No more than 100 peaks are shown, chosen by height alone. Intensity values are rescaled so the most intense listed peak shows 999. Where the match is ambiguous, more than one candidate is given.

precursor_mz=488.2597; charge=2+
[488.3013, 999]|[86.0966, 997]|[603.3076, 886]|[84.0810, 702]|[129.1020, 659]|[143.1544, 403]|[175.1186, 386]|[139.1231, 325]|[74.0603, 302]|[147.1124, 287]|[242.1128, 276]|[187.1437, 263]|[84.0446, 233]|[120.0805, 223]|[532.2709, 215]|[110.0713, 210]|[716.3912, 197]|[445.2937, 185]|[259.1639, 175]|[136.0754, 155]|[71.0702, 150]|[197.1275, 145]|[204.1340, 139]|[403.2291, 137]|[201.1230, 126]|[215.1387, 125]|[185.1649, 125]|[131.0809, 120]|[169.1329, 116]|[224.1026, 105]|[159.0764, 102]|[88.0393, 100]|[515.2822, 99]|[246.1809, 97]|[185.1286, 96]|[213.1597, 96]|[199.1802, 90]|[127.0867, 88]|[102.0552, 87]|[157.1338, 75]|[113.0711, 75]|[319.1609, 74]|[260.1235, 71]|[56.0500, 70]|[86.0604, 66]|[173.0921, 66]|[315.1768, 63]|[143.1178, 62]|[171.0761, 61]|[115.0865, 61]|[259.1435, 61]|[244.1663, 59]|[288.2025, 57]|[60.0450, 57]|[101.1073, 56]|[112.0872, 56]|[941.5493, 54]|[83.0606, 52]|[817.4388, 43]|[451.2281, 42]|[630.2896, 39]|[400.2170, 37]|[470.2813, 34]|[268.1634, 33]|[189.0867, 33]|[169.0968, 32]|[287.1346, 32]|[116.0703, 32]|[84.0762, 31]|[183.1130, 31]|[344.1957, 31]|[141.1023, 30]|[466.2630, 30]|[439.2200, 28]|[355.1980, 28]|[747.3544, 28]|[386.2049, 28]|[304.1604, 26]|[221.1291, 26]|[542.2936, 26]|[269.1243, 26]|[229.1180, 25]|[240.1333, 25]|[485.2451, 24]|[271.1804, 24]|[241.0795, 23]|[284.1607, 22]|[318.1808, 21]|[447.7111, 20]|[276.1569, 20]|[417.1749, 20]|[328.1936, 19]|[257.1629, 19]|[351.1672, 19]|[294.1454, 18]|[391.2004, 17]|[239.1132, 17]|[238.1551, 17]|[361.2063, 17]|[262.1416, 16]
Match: ASTLAEVER (prob. 0.99)
Modified residues: none; Elemental formula: C40H70N12O16; Calculated monoisotopic mass: 974.5033 Da; Share of listed intensity explained: 34%; Bonds covered: 7 of 8; Source protein: U2 small nuclear ribonucleoprotein A' (SNRPA1, P09661); Protein's organism: Homo sapiens; Order not fixed by the main ion series: A1-S2
Assignments: 86.0966 -> imm. L/I, 603.3076 -> y5, 175.1186 -> y1, 74.0603 -> imm. T, 242.1128 -> b3-H2O, 84.0446 -> imm. E-H2O, 532.2709 -> y4, 716.3912 -> y6, 403.2291 -> y3, 131.0809 -> a2, 159.0764 -> b2, 102.0552 -> imm. E, 260.1235 -> b3, 60.0450 -> imm. S, 112.0872 -> imm. R-NH3, 817.4388 -> y7, 400.2170 -> y7-H2O++, 287.1346 -> y2-NH3, 355.1980 -> b4-H2O, 386.2049 -> y3-NH3, 304.1604 -> y2

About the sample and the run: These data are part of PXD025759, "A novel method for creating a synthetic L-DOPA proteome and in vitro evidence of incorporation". Taxon: Homo sapiens. SH-SY5Y pellets lysed in urea/thiourea/C7BzO, reduced (TCEP), acrylamide-alkylated, trypsin digested, C18 cleaned; pooled digest reacted with tyrosinase (borate, ascorbate, hydroxylamine, 30 °C 4 h), 3 kDa filtered; nanoLC C18 140 min, Q Exactive Plus DDA top12. The sample: strain: SH-SY5Y; material: cell lysate tryptic digest (pooled, untreated cells); treatment: tyrosinase conversion; dose: tyrosinase:peptide 10:1. Digestion was done with trypsin.